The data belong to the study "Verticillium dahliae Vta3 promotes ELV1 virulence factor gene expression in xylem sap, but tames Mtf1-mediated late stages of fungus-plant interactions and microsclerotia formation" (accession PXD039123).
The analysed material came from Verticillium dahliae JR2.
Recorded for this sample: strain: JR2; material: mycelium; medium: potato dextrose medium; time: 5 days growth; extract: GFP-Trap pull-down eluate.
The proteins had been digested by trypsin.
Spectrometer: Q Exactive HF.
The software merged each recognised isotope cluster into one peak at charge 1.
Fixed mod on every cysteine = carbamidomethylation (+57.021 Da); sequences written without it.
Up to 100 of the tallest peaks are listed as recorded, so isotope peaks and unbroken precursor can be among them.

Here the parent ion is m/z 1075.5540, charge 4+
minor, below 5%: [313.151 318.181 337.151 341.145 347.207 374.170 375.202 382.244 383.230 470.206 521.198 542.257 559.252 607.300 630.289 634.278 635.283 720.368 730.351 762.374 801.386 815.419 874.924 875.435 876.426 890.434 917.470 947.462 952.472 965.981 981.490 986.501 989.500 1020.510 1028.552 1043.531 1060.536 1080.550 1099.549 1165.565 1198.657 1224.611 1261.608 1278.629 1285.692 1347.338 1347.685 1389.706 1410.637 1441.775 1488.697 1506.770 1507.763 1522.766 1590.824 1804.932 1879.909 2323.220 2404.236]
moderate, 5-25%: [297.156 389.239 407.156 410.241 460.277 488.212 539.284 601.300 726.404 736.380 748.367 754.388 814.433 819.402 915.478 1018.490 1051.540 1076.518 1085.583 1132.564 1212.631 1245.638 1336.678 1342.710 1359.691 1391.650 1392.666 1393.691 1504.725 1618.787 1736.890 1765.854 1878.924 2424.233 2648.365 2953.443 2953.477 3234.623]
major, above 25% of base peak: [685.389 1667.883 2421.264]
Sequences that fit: {"LFGGPEFAANKLNYENIPSVVFSHPEVGSIGLTEPQAIEK": "99%"}
PTMs: none | Elemental formula: C197H300N48O60 | Share of listed intensity explained: 61% | Measured neutral mass: 4298.187 Da | Order not fixed by the main ion series: L1-G3, P5-E6, N10-K11, P18-S23, P25-E26, P35-Q36, I38-K40
Interpreted peaks: 297.156 [internal PQA], 318.181 [b3], 341.145 [internal GGPE], 347.207 [a4], 374.170 [internal PEF], 375.202 [b4], 383.230 [internal PSVV], 389.239 [y3], 407.156 [internal NYE], 410.241 [internal PQAI], 460.277 [y4], 521.198 [internal NYEN], 539.284 [internal PQAIE], 601.300 [b6], 630.289 [internal PEFAAN], 685.389 [y6], 720.368 [a7], 730.351 [b7-18], 748.367 [b7], 801.386 [b8-18], 814.433 [y7], 819.402 [b8], 874.924 [b16-17^2], 890.434 [b9], 915.478 [y8], 986.501 [b27^3], 1028.552 [y9], 1060.536 [y20-18^2], 1085.583 [y10], 1132.564 [b11], 1198.657 [y11], 1245.638 [b12], 1285.692 [y12], 1342.710 [y13], 1359.691 [b13], 1441.775 [y14], 1522.766 [b14], 1667.883 [y16], 1765.854 [b16], 1804.932 [y17], 1878.924 [b17], 2404.236 [y23-17], 2421.264 [y23], 2648.365 [y25]